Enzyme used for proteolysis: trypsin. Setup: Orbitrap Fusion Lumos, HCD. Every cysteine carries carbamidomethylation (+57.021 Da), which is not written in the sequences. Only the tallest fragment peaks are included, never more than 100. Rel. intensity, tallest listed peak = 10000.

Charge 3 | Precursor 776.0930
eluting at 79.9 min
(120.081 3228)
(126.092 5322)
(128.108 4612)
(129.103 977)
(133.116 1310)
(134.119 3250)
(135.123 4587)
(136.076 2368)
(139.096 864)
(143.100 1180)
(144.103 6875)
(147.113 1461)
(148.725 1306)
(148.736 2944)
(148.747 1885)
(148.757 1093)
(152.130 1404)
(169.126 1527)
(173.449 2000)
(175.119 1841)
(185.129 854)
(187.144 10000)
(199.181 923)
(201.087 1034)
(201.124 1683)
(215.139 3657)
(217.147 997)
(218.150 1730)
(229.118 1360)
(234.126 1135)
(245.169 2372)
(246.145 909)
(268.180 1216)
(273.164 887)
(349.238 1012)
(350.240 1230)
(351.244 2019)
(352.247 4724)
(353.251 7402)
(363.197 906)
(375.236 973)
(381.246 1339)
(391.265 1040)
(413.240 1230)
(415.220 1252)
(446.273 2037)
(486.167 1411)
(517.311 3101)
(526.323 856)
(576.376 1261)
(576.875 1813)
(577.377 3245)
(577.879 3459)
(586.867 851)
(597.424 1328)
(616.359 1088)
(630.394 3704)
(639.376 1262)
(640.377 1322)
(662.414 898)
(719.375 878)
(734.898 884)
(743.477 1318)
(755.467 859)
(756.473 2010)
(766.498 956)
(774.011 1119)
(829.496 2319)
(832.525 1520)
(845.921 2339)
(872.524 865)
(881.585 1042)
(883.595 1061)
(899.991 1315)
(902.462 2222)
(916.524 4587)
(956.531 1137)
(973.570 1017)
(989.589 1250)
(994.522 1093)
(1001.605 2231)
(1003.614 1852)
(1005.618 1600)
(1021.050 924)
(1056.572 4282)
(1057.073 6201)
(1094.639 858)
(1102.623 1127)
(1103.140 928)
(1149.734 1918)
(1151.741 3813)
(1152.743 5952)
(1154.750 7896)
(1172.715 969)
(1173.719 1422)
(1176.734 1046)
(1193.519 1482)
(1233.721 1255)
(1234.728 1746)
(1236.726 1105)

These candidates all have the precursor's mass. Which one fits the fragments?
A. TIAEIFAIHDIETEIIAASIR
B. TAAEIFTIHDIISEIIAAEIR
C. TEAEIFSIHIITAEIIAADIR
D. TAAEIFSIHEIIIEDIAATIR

Candidate A. The b and y ions that match come to 15 for A, 1 for B, 1 for C and 1 for D.

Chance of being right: 99%
Fragment assignments:
imm F: 120.081
y1+: 175.119
a2+: 187.144
b2+: 215.139
y3+: 375.236
b4+: 415.220
y4+: 446.273
y5+: 517.311
y6+: 630.394
y7+: 743.477
y8+: 872.524
y16++: 899.991
y17++: 956.531
y9+: 973.570
y18++: 1021.050
y19++: 1056.572
y19++ iso1: 1057.073
y10+: 1102.623